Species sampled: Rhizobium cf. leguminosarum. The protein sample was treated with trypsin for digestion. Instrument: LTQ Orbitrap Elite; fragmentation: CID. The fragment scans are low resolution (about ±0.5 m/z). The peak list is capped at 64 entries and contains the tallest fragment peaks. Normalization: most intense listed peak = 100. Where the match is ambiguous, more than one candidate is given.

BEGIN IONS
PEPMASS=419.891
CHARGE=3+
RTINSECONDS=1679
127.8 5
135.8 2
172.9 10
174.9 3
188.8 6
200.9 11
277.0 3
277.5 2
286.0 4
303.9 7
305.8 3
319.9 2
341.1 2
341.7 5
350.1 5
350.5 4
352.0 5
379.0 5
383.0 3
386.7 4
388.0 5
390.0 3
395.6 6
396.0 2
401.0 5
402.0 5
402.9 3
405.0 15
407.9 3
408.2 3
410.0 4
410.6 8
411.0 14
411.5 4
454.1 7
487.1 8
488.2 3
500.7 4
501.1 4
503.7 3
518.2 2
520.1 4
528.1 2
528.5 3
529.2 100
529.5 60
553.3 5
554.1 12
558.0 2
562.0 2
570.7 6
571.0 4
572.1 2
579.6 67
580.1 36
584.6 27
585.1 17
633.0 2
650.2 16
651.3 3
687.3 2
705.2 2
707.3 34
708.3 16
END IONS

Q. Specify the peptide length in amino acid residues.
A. Number of residues: 12.

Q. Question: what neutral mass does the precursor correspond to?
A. Subtract 1.00728 from the m/z and multiply the result by 3: 1256.651 Da.

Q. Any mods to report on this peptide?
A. No.

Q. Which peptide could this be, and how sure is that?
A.
1) VTGQDGFVLHGK	0.99

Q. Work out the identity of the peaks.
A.
| m/z | ion |
|---|---|
| 200.9 | b2 |
| 529.2 | y10 2+ |
| 553.3 | y5 |
| 579.6 | y11 2+ |

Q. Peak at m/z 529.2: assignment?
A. The ion at m/z 529.2 is y10 2+, corresponding to the last 10 residues (GQDGFVLHGK), charge 2+.

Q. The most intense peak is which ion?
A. The annotation at m/z 529.2 is y10 2+, which stands for the last 10 residues (GQDGFVLHGK), charge 2+.